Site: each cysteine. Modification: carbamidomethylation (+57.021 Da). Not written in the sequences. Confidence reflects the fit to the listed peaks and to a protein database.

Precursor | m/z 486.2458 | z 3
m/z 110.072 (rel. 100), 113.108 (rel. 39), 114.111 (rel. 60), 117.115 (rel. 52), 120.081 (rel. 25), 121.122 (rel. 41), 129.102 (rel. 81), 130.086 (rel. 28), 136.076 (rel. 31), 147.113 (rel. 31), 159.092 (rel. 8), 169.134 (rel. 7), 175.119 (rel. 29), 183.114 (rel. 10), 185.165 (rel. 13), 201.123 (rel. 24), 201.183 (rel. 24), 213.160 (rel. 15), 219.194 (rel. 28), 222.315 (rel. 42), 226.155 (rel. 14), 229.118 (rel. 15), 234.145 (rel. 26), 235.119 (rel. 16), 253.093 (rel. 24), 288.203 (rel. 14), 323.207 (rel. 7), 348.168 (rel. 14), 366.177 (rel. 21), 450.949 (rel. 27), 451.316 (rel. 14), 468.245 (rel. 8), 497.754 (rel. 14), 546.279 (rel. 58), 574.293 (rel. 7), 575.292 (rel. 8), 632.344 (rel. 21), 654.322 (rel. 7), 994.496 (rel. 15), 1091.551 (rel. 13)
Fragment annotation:
  147.113 y1 +K
  234.145 y2 +S
  468.245 y4 +AY
  654.322 y5 +W
  994.496 y8 +PKD
  497.754 y8^2
  1091.551 y9 +P
  546.279 y9^2
  229.118 b2 +LD
  366.177 b3 +H
  129.102 y1-H2O
  130.086 y1-NH3
  348.168 b3-H2O
  201.123 a2
  323.207 internal PPK
  110.072 H immonium
  136.076 Y immonium
  159.092 W immonium
Best match: LDHPPKDWAYSK - 99%
Theoretical neutral mass: 1455.7147 Da | Mass error: +0.6 ppm | Cleavages seen: 7 of 11 | Source protein: NADH-cytochrome b5 reductase 1 (CYB5R1, Q9UHQ9) | Species: Homo sapiens | Neutral mass: 1455.716 Da | Order not fixed by the main ion series: L1-D2, P5-D7, A9-Y10

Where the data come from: The sample was prepared from Homo sapiens. The sample: material: kidney tissue; method: LC-MS/MS, Q Exactive HF. Fragmented by HCD.